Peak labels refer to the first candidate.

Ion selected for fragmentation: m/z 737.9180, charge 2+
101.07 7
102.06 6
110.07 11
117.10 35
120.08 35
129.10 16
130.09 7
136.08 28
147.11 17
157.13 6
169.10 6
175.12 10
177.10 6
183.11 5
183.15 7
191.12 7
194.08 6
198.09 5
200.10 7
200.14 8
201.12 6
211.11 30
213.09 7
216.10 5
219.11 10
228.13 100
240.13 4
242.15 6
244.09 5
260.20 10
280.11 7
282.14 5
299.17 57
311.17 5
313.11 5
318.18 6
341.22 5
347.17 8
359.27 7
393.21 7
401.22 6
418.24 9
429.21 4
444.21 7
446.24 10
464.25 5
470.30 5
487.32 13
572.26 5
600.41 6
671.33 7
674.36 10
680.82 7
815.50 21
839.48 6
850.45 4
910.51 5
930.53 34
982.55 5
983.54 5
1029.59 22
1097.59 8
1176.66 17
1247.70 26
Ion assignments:
immonium Q: 101.07
immonium F: 120.08
y(1)-H2O: 129.10
y(1)-NH3: 130.09
y(1): 147.11
internal-AF-CO: 191.12
internal-GSA-H2O: 198.09
internal-QA: 200.10
a(2): 200.14
b(2)-NH3: 211.11
internal-GSA: 216.10
internal-AF: 219.11
b(2): 228.13
internal-IQ: 242.15
y(2): 260.20
b(3)-NH3: 282.14
b(3): 299.17
internal-AFV: 318.18
internal-IQV: 341.22
internal-QAF: 347.17
y(3): 359.27
a(4): 418.24
b(4)-NH3: 429.21
b(4): 446.24
y(4)-NH3: 470.30
y(4): 487.32
y(5): 600.41
y(8): 815.50
y(9): 930.53
y(10): 1029.59
y(11): 1176.66
y(12): 1247.70
Sequences that fit:
#1 VQAFVDGSAIQVLK 0.99
PTMs: none
Formula: C67H111N17O20
Calculated mass: 1473.8191 Da
Protein: SPATS2-like protein (SPATS2L, Q9NUQ6)
Position in protein: 44-57
Protein's organism: Homo sapiens
Precursor neutral mass: 1473.821 Da
Residues whose order the peaks leave open: V1-Q2, G7-A9

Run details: The sample material stems from Homo sapiens. Recorded for this sample: run type: fraction series; strain: HCCLM3; material: cells; health: hepatocellular carcinoma; method: Q Exactive, data-dependent LC-MS/MS. The method of fragmentation was HCD.